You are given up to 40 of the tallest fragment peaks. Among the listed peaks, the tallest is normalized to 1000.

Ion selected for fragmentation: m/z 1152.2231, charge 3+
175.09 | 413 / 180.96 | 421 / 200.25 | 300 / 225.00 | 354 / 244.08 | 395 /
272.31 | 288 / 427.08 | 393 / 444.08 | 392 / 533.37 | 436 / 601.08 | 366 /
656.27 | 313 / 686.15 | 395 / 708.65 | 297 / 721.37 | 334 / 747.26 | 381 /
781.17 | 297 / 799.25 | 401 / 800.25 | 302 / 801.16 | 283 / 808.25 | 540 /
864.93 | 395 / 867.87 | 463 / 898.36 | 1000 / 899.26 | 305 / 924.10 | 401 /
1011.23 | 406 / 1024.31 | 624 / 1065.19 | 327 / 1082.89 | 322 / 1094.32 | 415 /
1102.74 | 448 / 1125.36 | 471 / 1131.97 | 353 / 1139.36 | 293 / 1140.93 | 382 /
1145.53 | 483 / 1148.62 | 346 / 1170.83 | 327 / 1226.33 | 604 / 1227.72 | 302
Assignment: SHSIFNIVLNLTDLSSDDGLSSDTDSSTASSLR (good, 90%)
PTMs: none
Explained intensity: 43%
Backbone bonds with an ion: 13 of 32
Protein: Kinesin-like protein (neb, Q7JMZ1)
Location: 367-399
Observed mass: 3453.647 Da
Assigned peaks: 175.09 = y(1) | 225.00 = b(2) | 533.37 = y(5) | 686.15 = b(6) | 721.37 = y(7) | 781.17 = b(7)-H2O | 799.25 = b(7) | 808.25 = y(8) | 898.36 = b(8) | 899.26 = b(8) 13C | 1011.23 = b(9) | 1024.31 = y(10) | 1125.36 = b(10) | 1139.36 = y(11) | 1226.33 = y(12)

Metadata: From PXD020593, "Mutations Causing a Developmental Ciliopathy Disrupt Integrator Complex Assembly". Species listed for the study: Drosophila melanogaster and Homo sapiens. Conditions of this sample: strain: S2. The protease used was trypsin. MS/MS acquired on Orbitrap Fusion. Fragment masses are of low resolution, good to about 0.5 m/z.